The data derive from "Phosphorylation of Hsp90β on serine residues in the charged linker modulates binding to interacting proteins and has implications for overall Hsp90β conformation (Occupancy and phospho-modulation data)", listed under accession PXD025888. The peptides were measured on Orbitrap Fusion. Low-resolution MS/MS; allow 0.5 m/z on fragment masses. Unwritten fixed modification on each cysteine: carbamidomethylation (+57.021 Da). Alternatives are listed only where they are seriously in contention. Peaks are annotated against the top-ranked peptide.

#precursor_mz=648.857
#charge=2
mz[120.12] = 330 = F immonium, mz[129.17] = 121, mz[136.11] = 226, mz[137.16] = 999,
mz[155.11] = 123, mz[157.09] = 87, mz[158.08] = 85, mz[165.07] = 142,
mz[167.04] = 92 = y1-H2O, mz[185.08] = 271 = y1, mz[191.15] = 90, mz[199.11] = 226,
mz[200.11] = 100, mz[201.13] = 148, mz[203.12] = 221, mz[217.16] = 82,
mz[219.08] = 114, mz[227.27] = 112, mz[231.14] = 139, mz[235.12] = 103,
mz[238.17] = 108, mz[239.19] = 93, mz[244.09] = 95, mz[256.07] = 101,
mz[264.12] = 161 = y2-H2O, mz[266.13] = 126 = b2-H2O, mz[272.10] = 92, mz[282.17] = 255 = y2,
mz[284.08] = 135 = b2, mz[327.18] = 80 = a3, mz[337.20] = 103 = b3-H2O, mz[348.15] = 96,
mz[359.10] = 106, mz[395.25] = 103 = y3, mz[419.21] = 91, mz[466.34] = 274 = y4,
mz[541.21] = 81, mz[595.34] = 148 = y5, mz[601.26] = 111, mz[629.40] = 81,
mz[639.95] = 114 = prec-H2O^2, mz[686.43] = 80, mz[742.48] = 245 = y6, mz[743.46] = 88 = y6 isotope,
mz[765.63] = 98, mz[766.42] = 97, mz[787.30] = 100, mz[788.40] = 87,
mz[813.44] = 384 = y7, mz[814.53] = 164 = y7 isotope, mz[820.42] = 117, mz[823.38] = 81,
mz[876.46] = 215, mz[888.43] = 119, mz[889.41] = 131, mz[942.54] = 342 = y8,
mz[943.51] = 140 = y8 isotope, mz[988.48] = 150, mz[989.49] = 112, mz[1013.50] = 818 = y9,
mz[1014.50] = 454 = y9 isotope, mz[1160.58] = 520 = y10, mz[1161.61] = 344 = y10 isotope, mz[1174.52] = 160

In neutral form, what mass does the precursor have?
Neutral mass: 1295.699 Da; formula: (m/z − 1.00728) × 2.

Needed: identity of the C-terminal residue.
Arginine, R.

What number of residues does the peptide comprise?
Peptide length = 11 residues.

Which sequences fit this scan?
  K(+8.01)FAEAFEAIPR(+10.01) (prob. 99%)

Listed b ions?
b2.

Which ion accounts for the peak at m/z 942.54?
m/z 942.54 is assigned as y8, that is, the last 8 residues (EAFEAIPR), charge 1+.

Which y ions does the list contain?
y1, y2, y3, y4, y5, y6, y7, y8, y9 and y10.

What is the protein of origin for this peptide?
T-complex protein 1 subunit theta (CCT8, P50990), residues 440 to 450.